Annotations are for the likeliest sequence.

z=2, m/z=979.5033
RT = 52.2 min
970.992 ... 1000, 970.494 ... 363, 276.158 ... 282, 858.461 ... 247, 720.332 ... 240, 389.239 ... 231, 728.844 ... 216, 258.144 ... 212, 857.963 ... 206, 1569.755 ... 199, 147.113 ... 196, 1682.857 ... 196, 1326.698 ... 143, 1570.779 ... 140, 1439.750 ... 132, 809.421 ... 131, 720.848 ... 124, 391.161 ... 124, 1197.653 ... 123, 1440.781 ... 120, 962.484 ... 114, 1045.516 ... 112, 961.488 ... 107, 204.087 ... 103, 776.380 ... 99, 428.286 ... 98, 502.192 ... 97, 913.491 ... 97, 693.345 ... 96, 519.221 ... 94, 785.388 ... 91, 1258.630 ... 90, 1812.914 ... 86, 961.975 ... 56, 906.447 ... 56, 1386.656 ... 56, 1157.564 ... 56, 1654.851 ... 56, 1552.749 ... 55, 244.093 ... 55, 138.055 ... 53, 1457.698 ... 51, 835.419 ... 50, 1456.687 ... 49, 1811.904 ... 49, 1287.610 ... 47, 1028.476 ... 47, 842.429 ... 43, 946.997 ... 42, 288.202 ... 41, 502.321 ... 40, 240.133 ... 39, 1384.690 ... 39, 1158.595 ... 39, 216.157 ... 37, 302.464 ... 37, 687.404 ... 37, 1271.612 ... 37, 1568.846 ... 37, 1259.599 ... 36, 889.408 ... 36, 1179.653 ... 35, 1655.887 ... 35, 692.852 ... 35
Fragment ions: y1 at 147.113 | y2 at 276.158 | y3 at 389.239 | y4 at 502.321 | y6 at 687.404 | y8 at 913.491 | y10 at 1197.653 | y11 at 1326.698 | y14 2+ at 857.963 | b2 at 244.093 | b3 at 391.161 | b4 at 519.221 | b7 at 889.408 | b8 at 1045.516 | b10 at 1271.612 | b12 at 1456.687 | b12 2+ at 728.844 | b13 at 1569.755 | b13 2+ at 785.388 | b14 at 1682.857 | b15 at 1811.904 | b15 2+ at 906.447 | y2-H2O at 258.144 | y10-H2O at 1179.653 | y15-NH3 at 1812.914 | b4-NH3 at 502.192 | b8-NH3 at 1028.476 | b12-NH3 2+ at 720.332 | b13-NH3 at 1552.749 | b13-H2O 2+ at 776.380 | a14 at 1654.851 | precursor-H2O 2+ at 970.494 | precursor-NH3 2+ at 970.992 | y14 2+ isotope at 858.461 | b12 isotope at 1457.698
What it could be: {"QDFQLEQRPENALIEK": 0.99}
Formula: C85H136N24O29 | Monoisotopic mass: 1956.9905 Da | Error: +0.8 ppm | Intensity explained: 72% | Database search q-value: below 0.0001

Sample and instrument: Source organism: Nasonia vitripennis. The protease here was trypsin. Mass spectrometer: Q Exactive HF.